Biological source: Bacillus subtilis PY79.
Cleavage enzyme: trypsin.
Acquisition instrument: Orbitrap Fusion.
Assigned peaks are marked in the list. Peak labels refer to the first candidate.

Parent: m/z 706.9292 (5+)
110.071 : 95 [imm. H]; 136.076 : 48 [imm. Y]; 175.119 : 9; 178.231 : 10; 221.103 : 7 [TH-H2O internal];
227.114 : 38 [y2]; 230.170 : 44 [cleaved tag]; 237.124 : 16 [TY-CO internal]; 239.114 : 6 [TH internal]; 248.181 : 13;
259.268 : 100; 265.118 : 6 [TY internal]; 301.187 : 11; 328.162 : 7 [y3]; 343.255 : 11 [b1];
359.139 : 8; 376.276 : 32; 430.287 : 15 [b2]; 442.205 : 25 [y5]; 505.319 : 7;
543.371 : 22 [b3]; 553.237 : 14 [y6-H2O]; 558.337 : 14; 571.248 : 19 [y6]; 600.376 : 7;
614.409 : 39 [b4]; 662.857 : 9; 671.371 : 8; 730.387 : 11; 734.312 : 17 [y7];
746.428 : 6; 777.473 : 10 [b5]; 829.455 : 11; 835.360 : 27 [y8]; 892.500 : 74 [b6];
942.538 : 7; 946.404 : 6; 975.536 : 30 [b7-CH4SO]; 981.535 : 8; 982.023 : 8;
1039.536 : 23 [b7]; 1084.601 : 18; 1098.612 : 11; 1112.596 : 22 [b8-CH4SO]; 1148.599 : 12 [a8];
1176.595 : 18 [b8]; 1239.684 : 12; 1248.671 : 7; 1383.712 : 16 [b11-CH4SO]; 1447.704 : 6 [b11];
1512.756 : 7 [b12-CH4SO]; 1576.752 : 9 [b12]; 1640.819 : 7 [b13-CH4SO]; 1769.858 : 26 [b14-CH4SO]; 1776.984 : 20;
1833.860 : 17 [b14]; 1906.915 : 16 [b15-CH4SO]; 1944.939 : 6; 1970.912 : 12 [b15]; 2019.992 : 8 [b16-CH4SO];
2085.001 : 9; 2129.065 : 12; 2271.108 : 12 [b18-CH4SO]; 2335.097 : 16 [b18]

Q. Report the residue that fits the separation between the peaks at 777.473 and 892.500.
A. The spacing of 115.027 matches aspartate (D), whose residue mass is 115.027.

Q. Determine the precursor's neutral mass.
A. Neutral mass: 3529.610 Da; formula: (m/z − 1.00728) × 5.

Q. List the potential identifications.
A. [TMT6plex]-ISIAYDM[Oxidation]HVGDEQEHLHNM[Oxidation]TITYEGGTHA (prob. 0.99)

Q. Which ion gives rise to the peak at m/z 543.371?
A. For m/z 543.371, the assignment is b3: the first 3 residues (ISI), charge 1+.